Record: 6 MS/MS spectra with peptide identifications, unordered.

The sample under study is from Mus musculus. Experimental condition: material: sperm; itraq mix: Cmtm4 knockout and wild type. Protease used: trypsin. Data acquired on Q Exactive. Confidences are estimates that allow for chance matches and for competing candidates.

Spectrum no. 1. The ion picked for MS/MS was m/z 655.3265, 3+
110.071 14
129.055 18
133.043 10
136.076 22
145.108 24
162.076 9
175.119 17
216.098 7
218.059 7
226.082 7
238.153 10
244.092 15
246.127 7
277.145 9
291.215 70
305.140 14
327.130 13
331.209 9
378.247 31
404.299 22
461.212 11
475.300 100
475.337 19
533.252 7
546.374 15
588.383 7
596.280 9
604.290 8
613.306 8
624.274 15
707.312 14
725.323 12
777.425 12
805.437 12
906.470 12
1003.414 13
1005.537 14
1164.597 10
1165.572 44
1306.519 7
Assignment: NETLGGTC(cam)LNVGC(cam)IPSK(itraq4) (0.90)
Chemical formula: C78[13C]3H138N23[15N]O28S2 | Calculated monoisotopic mass: 1962.9625 Da | Bond coverage: 6 of 16 | Protein match: Dihydrolipoyl dehydrogenase, mitochondrial (Dld, O08749) | Observed mass: 1962.958 Da
Labelled peaks: 133.04 C(cam) immonium | 145.11 cleaved tag | 216.10 a2+ | 218.06 int GC(cam) | 226.08 b2-H2O+ | 238.15 y3++ | 244.09 b2+ | 291.22 y1+ | 327.13 b3-H2O+ | 378.25 y2+ | 475.30 y3+ | 588.38 y4+ | 805.44 y6+

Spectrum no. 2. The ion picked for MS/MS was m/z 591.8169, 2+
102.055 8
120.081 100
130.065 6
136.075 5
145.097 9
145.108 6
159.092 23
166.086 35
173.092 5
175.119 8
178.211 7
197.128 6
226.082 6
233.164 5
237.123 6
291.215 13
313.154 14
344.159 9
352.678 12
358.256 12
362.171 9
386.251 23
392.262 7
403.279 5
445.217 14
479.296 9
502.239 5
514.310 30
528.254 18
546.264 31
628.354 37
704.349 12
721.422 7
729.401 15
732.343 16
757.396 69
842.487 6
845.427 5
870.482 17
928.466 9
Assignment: (itraq4)-AGLQNELFF (0.99)
Chemical formula: C53[13C]3H83N12[15N]O15 | Calculated monoisotopic mass: 1181.6203 Da | Bond coverage: 6 of 8 | Protein match: Zona pellucida-binding protein 1 (Zpbp, Q62522) | Observed mass: 1181.619 Da
Labelled peaks: 102.06 E immonium | 120.08 F immonium | 145.11 cleaved tag | 166.09 y1+ | 313.15 y2+ | 358.26 a3+ | 386.25 b3+ | 514.31 b4+ | 628.35 b5+ | 729.40 a6+ | 757.40 b6+ | 842.49 a7+ | 870.48 b7+

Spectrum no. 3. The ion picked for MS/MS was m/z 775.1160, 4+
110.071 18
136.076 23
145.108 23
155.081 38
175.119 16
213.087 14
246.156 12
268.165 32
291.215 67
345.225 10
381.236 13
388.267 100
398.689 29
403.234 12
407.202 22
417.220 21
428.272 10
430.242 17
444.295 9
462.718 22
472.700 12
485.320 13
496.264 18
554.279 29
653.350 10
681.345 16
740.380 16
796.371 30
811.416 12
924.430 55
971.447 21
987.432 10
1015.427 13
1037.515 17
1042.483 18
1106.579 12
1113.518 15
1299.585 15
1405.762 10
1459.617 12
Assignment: (itraq4)-HVN(deam)GQDQIVPGLYAC(cam)GEAAC(cam)ASVHGANR via the M+1 peak (0.90)
Chemical formula: C126[13C]3H202N41[15N]O43S2 | Calculated monoisotopic mass: 3095.4423 Da | Bond coverage: 17 of 27 | Protein match: Succinate dehydrogenase [ubiquinone] flavoprotein subunit, mitochondrial (Sdha, Q8K2B3) | Observed mass: 3096.435 Da (M+1 peak)
Labelled peaks: 110.07 H immonium | 136.08 Y immonium | 145.11 cleaved tag | 155.08 int PG | 175.12 y1+ | 268.17 int PGL | 381.24 b2+ | 398.69 b6++ | 417.22 y4+ | 462.72 b7++ | 496.26 b3+ | 554.28 y5+ | 653.35 y6+ | 681.35 b5+ | 740.38 y7+ | 796.37 b6+ | 811.42 y8+ | 924.43 b7+ | 971.45 y9+ | 1037.52 b8+ | 1042.48 y10+ | 1113.52 y11+ | 1299.59 y13+ | 1459.62 y14+

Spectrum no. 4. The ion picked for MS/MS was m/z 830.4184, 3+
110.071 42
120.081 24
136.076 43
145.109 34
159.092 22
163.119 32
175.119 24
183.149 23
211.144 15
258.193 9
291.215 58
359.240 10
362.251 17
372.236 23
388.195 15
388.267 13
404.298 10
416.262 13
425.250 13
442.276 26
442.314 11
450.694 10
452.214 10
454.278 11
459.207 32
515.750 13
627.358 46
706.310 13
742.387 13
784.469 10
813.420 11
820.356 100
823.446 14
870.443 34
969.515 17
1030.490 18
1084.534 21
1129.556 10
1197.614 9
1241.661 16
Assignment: (itraq4)-GAN(deam)SSSGNPLVYLDVGADGQPLGR (0.95)
Chemical formula: C103[13C]3H169N30[15N]O38 | Calculated monoisotopic mass: 2488.2316 Da | Bond coverage: 14 of 23 | Observed mass: 2488.233 Da
Labelled peaks: 136.08 Y immonium | 145.11 cleaved tag | 175.12 y1+ | 183.15 int PL-CO | 211.14 int PL | 388.20 b3+ | 425.25 y4-NH3+ | 442.28 y4+ | 627.36 y6+ | 706.31 b7+ | 742.39 y7+ | 813.42 y8+ | 820.36 b8+ | 870.44 y9+ | 969.52 y10+ | 1030.49 b10+ | 1084.53 y11+ | 1129.56 b11+ | 1197.61 y12+

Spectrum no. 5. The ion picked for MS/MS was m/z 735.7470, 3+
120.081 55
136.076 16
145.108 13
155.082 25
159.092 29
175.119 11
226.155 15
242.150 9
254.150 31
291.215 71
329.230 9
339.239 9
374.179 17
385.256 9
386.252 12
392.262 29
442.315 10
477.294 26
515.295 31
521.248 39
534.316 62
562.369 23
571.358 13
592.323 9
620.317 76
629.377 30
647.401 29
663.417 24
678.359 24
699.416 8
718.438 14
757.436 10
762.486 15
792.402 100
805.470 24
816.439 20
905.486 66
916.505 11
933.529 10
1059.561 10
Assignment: (itraq4)-LQEYNIPGVIQSAIGWK(itraq4) via the M+1 peak (0.99)
Chemical formula: C97[13C]6H162N24[15N]2O27 | Calculated monoisotopic mass: 2203.2245 Da | Bond coverage: 13 of 16 | Protein match: Phosphatidate cytidylyltransferase 2 (Cds2, Q99L43) | Observed mass: 2204.219 Da (M+1 peak)
Labelled peaks: 136.08 Y immonium | 145.11 cleaved tag | 155.08 int PG | 159.09 W immonium | 242.15 int IQ | 254.15 int PGV | 291.22 y1+ | 386.25 b2+ | 477.29 y2+ | 515.30 b3+ | 534.32 y3+ | 647.40 y4+ | 678.36 b4+ | 718.44 y5+ | 792.40 b5+ | 805.47 y6+ | 905.49 b6+ | 916.51 y7-NH3+ | 933.53 y7+ | 1059.56 b8+

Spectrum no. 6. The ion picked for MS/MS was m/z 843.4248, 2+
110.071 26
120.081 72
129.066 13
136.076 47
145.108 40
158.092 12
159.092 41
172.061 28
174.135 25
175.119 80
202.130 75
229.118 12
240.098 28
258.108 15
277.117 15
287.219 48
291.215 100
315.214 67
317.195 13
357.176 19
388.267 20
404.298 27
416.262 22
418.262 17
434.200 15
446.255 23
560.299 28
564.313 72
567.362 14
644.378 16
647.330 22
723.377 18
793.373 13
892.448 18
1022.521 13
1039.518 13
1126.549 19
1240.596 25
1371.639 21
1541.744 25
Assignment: (itraq4)-GIMNSFVNDIFER (0.99)
Chemical formula: C72[13C]3H116N19[15N]O22S | Calculated monoisotopic mass: 1684.8365 Da | Bond coverage: 9 of 12 | Observed mass: 1684.835 Da
Labelled peaks: 120.08 F immonium | 145.11 cleaved tag | 158.09 y1-NH3+ | 174.14 a1+ | 175.12 y1+ | 202.13 b1+ | 229.12 int DI | 277.12 int FE | 287.22 a2+ | 315.21 b2+ | 418.26 a3+ | 434.20 y3-NH3+ | 446.26 b3+ | 560.30 b4+ | 564.31 y4+ | 647.33 b5+ | 793.37 y6+ | 892.45 y7+ | 1039.52 y8+ | 1126.55 y9+ | 1240.60 y10+ | 1371.64 y11+